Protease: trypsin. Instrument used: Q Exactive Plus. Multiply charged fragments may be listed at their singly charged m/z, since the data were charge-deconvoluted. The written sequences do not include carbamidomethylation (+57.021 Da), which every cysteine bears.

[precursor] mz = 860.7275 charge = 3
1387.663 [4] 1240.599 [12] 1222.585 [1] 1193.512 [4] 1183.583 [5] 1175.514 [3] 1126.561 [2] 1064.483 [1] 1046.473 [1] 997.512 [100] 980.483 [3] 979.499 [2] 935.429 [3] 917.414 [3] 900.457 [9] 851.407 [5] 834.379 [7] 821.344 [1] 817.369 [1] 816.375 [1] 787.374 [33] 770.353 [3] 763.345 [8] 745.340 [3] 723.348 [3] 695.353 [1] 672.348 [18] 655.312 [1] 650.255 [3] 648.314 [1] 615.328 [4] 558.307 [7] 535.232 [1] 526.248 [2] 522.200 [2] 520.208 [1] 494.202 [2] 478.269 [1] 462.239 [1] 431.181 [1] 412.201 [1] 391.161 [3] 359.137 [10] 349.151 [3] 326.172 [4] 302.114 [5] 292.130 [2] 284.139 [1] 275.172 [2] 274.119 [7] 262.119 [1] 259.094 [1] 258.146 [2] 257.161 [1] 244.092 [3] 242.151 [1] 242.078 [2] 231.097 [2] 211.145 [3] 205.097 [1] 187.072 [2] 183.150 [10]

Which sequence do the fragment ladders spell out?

Precursor m/z 860.7275 at 3+ works out to 2579.161 Da neutral mass.

Take water plus a proton (19.018) as the start and read the y series from the C-terminus:
y2 275.172: +256.154 = a mass that would fit K + Q
y4 558.307: +283.135 = a mass that would fit P + W
y5 615.328: +57.021 = G
y6 672.348: +57.020 = G
y7 787.374: +115.026 = D
y8 900.457: +113.083 = L/I
y9 997.512: +97.055 = P
y10 1126.561: +129.049 = E
y11 1183.583: +57.022 = G
y12 1240.599: +57.016 = G
y13 1387.663: +147.064 = F
Gap between the last y ion and the whole peptide (MH+): 1192.50 = residues not identified by this step

With a proton (1.007) as the starting point, the b ladder from the N-terminus reads:
b2 302.114: +301.107 = a mass that would fit D + W
b3 359.137: +57.023 = G
b4 522.200: +163.063 = Y
b5 650.255: +128.055 = Q
b6 763.345: +113.090 = L/I
b7 834.379: +71.034 = A
b8 935.429: +101.050 = T
b9 1064.483: +129.054 = E
b10 1193.512: +129.029 = E

From these steps alone: [301.107 Da]GYQLATEEFGGEPLDGG[283.135 Da][256.154 Da]. Any L could be I.

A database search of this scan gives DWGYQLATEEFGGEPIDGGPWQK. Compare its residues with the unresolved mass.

DW accounts for the 301.107 gap (calc. 301.106).
PW accounts for the 283.135 gap (calc. 283.132).
QK accounts for the 256.154 gap (calc. 256.154).
Whole peptide: calculated 2579.160 Da, measured 2579.161.

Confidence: near certain
Marked peaks: 997.51 = y9, 787.37 = y7, 672.35 = y6, 1240.60 = y12, 183.15 = PI-CO internal, 359.14 = b3, 900.46 = y8, 763.35 = b6, 834.38 = b7, 558.31 = y4, 274.12 = a2, 302.11 = b2, 1183.58 = y11, 1387.66 = y13, 615.33 = y5, 326.17 = PID internal, 1193.51 = b10, 935.43 = b8, 917.41 = b8-H2O, 211.15 = PI internal, 650.26 = b5, 244.09 = GGE internal, 391.16 = EFGG internal, 745.34 = b6-H2O, 980.48 = y9-NH3, 349.15 = GYQ internal, 770.35 = y7-NH3, 1175.51 = b10-H2O, 522.20 = b4, 275.17 = y2, 1126.56 = y10, 187.07 = GE internal, 258.15 = y2-NH3, 979.50 = y9-H2O, 231.10 = TE internal, 494.20 = a4, 292.13 = YQ internal, 535.23 = WGYQ internal, 257.16 = y2-H2O, 284.14 = PW internal, 1046.47 = b9-H2O, 259.09 = EE internal, 431.18 = ATEE internal, 1064.48 = b9, 205.10 = FG internal, 462.24 = GYQL internal, 412.20 = PWQ internal, 262.12 = FGG internal, 242.15 = QL internal, 1222.59 = y12-H2O, 816.38 = b7-H2O